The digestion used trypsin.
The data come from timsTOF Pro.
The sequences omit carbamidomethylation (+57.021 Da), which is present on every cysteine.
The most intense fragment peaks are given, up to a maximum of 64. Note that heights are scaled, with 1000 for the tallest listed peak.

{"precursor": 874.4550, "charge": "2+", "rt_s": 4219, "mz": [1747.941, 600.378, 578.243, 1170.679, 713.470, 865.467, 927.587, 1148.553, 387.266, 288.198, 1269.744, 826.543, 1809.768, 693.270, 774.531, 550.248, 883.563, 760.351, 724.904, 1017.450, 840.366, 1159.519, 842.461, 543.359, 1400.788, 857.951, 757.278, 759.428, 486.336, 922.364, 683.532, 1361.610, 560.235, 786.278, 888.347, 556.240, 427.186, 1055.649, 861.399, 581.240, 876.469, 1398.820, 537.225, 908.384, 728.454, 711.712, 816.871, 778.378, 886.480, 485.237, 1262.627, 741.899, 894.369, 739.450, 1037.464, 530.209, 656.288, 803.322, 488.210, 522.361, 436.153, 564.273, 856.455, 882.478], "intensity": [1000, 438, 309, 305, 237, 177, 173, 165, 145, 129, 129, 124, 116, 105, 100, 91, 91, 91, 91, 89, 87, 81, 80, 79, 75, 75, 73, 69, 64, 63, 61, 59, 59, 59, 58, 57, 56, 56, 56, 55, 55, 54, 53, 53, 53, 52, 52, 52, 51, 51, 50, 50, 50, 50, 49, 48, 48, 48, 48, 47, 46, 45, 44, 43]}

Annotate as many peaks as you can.
y2+ +IR = 288.198; y3+ +V = 387.266; y4+ +V = 486.336; y5+ +G = 543.359; y6+ +G = 600.378; y7+ +L = 713.470; y8+ +I = 826.543; y9+ +T = 927.587; y10+ +Q = 1055.649; y11+ +D = 1170.679; y12+ +V = 1269.744; b5+ = 578.243; b6+ +D = 693.270; b8+ +QT = 922.364; b10+ +IL = 1148.553; y14-NH3++ = 741.899; b5-H2O+ = 560.235; b7-H2O+ = 803.322; b9-H2O+ = 1017.450; a5+ = 550.248; parent-CH4SO++ = 842.461; parent-H2O++ = 865.467

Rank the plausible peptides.
M(+15.99)TTEVDQTILGGVVIR (prob. 0.99)